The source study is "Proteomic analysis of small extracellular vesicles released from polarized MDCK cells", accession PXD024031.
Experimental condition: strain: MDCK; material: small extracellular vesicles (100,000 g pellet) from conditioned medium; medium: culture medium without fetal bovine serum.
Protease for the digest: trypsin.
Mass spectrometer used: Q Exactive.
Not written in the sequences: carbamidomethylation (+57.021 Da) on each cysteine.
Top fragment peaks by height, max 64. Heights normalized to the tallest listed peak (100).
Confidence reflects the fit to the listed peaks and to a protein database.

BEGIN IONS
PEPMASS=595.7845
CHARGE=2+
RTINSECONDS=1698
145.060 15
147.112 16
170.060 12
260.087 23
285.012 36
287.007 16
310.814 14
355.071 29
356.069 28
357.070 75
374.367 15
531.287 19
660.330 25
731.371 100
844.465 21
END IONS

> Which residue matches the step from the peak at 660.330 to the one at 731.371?
For a gap of 71.041, the match is alanine (A), with residue mass 71.037.

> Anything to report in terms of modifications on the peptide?
Negative.

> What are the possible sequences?
- SGDSLAEENLR 99%

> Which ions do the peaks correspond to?
531.287 is y4, 660.330 is y5, 731.371 is y6, 844.465 is y7, 145.060 is b2, 260.087 is b3

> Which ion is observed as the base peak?
What appears at m/z 731.371 is y6, namely the last 6 residues (AEENLR), charge 1+.

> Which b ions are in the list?
b2 and b3.